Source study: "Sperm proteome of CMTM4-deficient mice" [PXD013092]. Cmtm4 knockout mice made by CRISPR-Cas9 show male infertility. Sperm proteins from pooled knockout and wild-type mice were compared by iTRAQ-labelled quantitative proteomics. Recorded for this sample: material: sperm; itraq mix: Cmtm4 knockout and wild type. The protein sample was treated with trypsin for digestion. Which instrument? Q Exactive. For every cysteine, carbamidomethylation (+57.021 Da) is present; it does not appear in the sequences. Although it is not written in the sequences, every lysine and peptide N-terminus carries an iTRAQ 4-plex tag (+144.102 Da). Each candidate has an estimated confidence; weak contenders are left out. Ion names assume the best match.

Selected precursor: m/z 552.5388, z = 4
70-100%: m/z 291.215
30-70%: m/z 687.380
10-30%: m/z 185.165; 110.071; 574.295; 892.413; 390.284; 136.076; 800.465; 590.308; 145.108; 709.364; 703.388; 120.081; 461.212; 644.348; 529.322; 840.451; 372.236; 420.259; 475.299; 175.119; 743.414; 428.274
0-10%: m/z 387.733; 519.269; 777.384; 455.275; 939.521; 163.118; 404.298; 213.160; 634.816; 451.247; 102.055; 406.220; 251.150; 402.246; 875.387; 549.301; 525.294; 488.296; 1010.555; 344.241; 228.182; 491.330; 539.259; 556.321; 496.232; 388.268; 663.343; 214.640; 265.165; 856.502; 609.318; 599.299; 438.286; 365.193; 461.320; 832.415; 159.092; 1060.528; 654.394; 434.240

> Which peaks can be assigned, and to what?
y1 at 175.119, y4 at 519.269, y5 at 590.308, y7 at 840.451, y8 at 939.521, y9 at 1010.555, b3 at 372.236, b7 at 832.415, b9 at 1060.528, b10^2 at 599.299, b11^2 at 634.816, b4-H2O at 455.275, b5-H2O at 556.321, a3 at 344.241, imm. E at 102.055, imm. H at 110.071, whole tag at 145.108

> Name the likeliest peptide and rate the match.
AGVTTEEIDHAVHLACIAR
Match confidence: 99%

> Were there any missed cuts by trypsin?
None were missed.

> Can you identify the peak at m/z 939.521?
For m/z 939.521, the assignment is y8: the last 8 residues (VHLACIAR), charge 1+.

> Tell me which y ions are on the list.
y1, y4, y5, y7, y8 and y9.